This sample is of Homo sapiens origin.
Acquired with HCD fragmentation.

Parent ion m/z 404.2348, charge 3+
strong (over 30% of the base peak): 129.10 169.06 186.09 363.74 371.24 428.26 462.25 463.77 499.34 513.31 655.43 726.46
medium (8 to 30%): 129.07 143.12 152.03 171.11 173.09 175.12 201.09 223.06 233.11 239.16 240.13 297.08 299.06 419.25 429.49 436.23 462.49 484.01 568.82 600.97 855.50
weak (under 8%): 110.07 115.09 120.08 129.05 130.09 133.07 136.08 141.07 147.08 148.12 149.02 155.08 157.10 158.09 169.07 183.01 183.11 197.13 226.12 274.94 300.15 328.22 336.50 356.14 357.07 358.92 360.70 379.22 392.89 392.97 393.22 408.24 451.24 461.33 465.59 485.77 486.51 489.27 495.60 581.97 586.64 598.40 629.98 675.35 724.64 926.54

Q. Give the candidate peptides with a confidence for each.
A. GQVAEAGVKPVR
Assignment confidence: 99%
Also possible: none in contention

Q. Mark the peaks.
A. 463.77: y9++ | 186.09: b2+ | 513.31: y10++ | 363.74: y7++ | 655.43: y6+ | 726.46: y7+ | 129.10: GV-CO internal | 371.24: y3+ | 428.26: y8++ | 169.06: b2-NH3+ | 499.34: y4+ | 129.07: AG internal | 855.50: y8+ | 201.09: AE internal | 171.11: VA internal | 175.12: y1+ | 173.09: AE-CO internal | 568.82: y11-NH3++ | 143.12: VA-CO internal | 419.25: y8-H2O++ | 926.54: y9+ | 300.15: VAE internal | 328.22: y6++ | 158.09: a2+ | 197.13: PV internal | 157.10: GV internal